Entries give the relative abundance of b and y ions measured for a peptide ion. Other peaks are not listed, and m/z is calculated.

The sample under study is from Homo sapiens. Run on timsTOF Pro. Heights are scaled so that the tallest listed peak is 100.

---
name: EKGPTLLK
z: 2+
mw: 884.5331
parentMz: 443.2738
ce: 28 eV
ions:
  - [258.145, 41.28, "b2"]
  - [373.281, 44.29, "y3"]
  - [474.329, 44.29, "y4"]
  - [513.267, 49.76, "b5"]
  - [571.381, 55.71, "y5"]
  - [628.403, 84.57, "y6"]
  - [756.498, 100.00, "y7"]

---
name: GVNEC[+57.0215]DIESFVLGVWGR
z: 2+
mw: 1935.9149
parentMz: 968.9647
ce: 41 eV
ions:
  - [418.220, 75.44, "y3"]
  - [517.288, 61.43, "y4"]
  - [574.310, 50.88, "y5"]
  - [675.240, 21.06, "b6"]
  - [687.394, 87.70, "y6"]
  - [788.324, 46.48, "b7"]
  - [933.531, 54.39, "y8"]
  - [1004.399, 63.13, "b9"]
  - [1020.562, 100.00, "y9"]
  - [1149.605, 66.65, "y10"]
  - [1250.536, 28.96, "b11"]
  - [1262.689, 79.83, "y11"]
  - [1363.620, 50.88, "b12"]

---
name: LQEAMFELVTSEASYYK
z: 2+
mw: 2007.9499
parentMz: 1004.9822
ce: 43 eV
ions:
  - [242.150, 47.97, "b2"]
  - [371.193, 60.99, "b3"]
  - [573.270, 93.51, "b5"]
  - [631.309, 85.35, "y5"]
  - [720.339, 56.93, "b6"]
  - [760.351, 66.65, "y6"]
  - [847.383, 78.03, "y7"]
  - [849.381, 100.00, "b7"]
  - [948.431, 78.86, "y8"]
  - [962.465, 32.52, "b8"]
  - [1047.499, 41.46, "y9"]
  - [1160.583, 43.90, "y10"]
  - [1162.581, 7.32, "b10"]
  - [1289.626, 32.52, "y11"]

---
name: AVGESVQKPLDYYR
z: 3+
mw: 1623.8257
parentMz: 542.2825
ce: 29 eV
ions:
  - [501.246, 27.69, "y3"]
  - [543.277, 8.19, "b6"]
  - [591.319, 37.57, "y9(2+)"]
  - [616.273, 24.85, "y4"]
  - [634.835, 25.15, "y10(2+)"]
  - [727.867, 32.20, "y12(2+)"]
  - [729.357, 11.58, "y5"]
  - [777.402, 28.81, "y13(2+)"]
  - [826.409, 100.00, "y6"]
  - [954.504, 18.36, "y7"]
  - [1082.563, 21.75, "y8"]
  - [1181.631, 21.19, "y9"]
  - [1268.663, 13.28, "y10"]

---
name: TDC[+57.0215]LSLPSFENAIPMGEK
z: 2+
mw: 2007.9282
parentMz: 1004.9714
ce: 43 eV
ions:
  - [377.113, 46.51, "b3"]
  - [490.197, 35.50, "b4"]
  - [561.270, 100.00, "y5"]
  - [577.229, 34.50, "b5"]
  - [690.313, 62.01, "b6"]
  - [787.365, 45.51, "b7"]
  - [859.434, 33.01, "y8"]
  - [988.477, 35.01, "y9"]
  - [1319.630, 46.00, "y12"]
  - [1519.746, 20.00, "y14"]

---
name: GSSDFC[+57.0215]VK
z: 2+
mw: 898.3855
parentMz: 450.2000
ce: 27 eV
ions:
  - [406.212, 51.07, "y3"]
  - [553.280, 84.23, "y4"]
  - [668.307, 100.00, "y5"]
  - [755.339, 80.96, "y6"]
  - [842.371, 37.50, "y7"]

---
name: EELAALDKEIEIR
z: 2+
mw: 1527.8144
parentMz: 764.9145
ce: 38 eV
ions:
  - [259.092, 63.77, "b2"]
  - [417.246, 45.63, "y3"]
  - [443.214, 100.00, "b4"]
  - [514.251, 79.98, "b5"]
  - [530.330, 41.87, "y4"]
  - [627.335, 43.75, "b6"]
  - [659.372, 48.75, "y5"]
  - [742.362, 14.38, "b7"]
  - [787.467, 54.98, "y6"]
  - [902.494, 38.75, "y7"]
  - [1015.578, 5.62, "y8"]
  - [1086.615, 46.24, "y9"]
  - [1157.652, 28.76, "y10"]
  - [1270.737, 37.50, "y11"]

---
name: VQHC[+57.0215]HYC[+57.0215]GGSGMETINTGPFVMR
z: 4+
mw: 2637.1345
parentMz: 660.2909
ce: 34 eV
ions:
  - [365.193, 49.44, "b3"]
  - [405.228, 48.34, "y3"]
  - [493.192, 70.90, "b7(2+)"]
  - [550.213, 74.71, "b9(2+)"]
  - [568.300, 52.73, "y10(2+)"]
  - [593.729, 43.95, "b10(2+)"]
  - [622.240, 100.00, "b11(2+)"]
  - [649.349, 39.55, "y5"]
  - [662.283, 72.51, "b5"]
  - [706.370, 58.25, "y6"]
  - [802.806, 58.79, "b14(2+)"]
  - [807.418, 28.03, "y7"]
  - [921.461, 22.52, "y8"]
  - [985.377, 33.52, "b7"]
  - [1135.593, 45.04, "y10"]
  - [1186.452, 29.66, "b10"]
  - [1243.473, 14.83, "b11"]

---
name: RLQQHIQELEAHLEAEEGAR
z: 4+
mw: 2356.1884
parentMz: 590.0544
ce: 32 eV
ions:
  - [263.658, 68.70, "b4(2+)"]
  - [303.178, 16.96, "y3"]
  - [332.188, 94.78, "b5(2+)"]
  - [388.730, 51.76, "b6(2+)"]
  - [398.251, 38.26, "b3"]
  - [432.220, 50.88, "y4"]
  - [452.759, 42.16, "b7(2+)"]
  - [517.281, 100.00, "b8(2+)"]
  - [526.310, 86.96, "b4"]
  - [541.765, 41.31, "y10(2+)"]
  - [561.263, 26.95, "y5"]
  - [573.823, 43.04, "b9(2+)"]
  - [632.300, 74.80, "y6"]
  - [638.344, 44.78, "b10(2+)"]
  - [662.828, 60.01, "y12(2+)"]
  - [663.369, 36.96, "b5"]
  - [673.862, 49.12, "b11(2+)"]
  - [727.350, 53.91, "y13(2+)"]
  - [742.392, 33.03, "b12(2+)"]
  - [761.342, 99.12, "y7"]
  - [776.453, 25.22, "b6"]
  - [791.379, 43.48, "y14(2+)"]
  - [847.921, 40.43, "y15(2+)"]
  - [863.455, 38.26, "b14(2+)"]
  - [874.427, 86.52, "y8"]
  - [904.511, 20.87, "b7"]
  - [963.495, 46.53, "b16(2+)"]
  - [1011.485, 22.61, "y9"]
  - [1033.554, 26.95, "b8"]
  - [1082.522, 46.53, "y10"]
  - [1211.565, 17.82, "y11"]
  - [1275.680, 17.82, "b10"]
  - [1324.649, 27.39, "y12"]

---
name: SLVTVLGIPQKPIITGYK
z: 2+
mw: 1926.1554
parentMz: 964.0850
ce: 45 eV
ions:
  - [300.192, 95.02, "b3"]
  - [401.239, 100.00, "b4"]
  - [468.245, 55.81, "y4"]
  - [500.308, 72.51, "b5"]
  - [581.329, 89.99, "y5"]
  - [613.392, 67.48, "b6"]
  - [670.413, 90.82, "b7"]
  - [783.497, 79.98, "b8"]
  - [791.466, 43.33, "y7"]
  - [1144.672, 83.35, "y10"]
  - [1257.757, 53.32, "y11"]
  - [1314.778, 45.00, "y12"]
  - [1459.925, 48.34, "b14"]
  - [1526.930, 45.00, "y14"]

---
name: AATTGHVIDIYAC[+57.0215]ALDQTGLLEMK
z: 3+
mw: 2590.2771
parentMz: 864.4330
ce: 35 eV
ions:
  - [407.196, 58.06, "y3"]
  - [520.280, 100.00, "y4"]
  - [609.824, 100.00, "y11(2+)"]
  - [633.364, 30.32, "y5"]
  - [638.326, 48.39, "b7"]
  - [690.385, 41.94, "y6"]
  - [722.848, 86.47, "b14(2+)"]
  - [725.357, 56.79, "y13(2+)"]
  - [751.410, 60.01, "b8"]
  - [791.433, 43.87, "y7"]
  - [863.431, 86.47, "y15(2+)"]
  - [866.437, 48.39, "b9"]
  - [919.492, 30.96, "y8"]
  - [979.521, 27.73, "b10"]
  - [1034.519, 46.46, "y9"]
  - [1142.584, 17.42, "b11"]
  - [1218.640, 52.88, "y11"]

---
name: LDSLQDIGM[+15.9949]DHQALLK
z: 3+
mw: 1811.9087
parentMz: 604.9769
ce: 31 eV
ions:
  - [229.118, 63.72, "b2"]
  - [316.150, 74.85, "b3"]
  - [444.318, 78.96, "y4"]
  - [486.253, 54.39, "y8(2+)"]
  - [514.763, 72.51, "y9(2+)"]
  - [557.293, 34.50, "b5"]
  - [572.377, 45.02, "y5"]
  - [628.819, 47.95, "y11(2+)"]
  - [672.320, 64.31, "b6"]
  - [692.848, 71.92, "y12(2+)"]
  - [709.436, 26.90, "y6"]
  - [749.390, 51.46, "y13(2+)"]
  - [792.906, 100.00, "y14(2+)"]
  - [824.462, 30.42, "y7"]
  - [850.420, 61.43, "y15(2+)"]
  - [971.498, 21.06, "y8"]
  - [1028.519, 36.84, "y9"]
  - [1141.603, 33.91, "y10"]
  - [1256.630, 5.85, "y11"]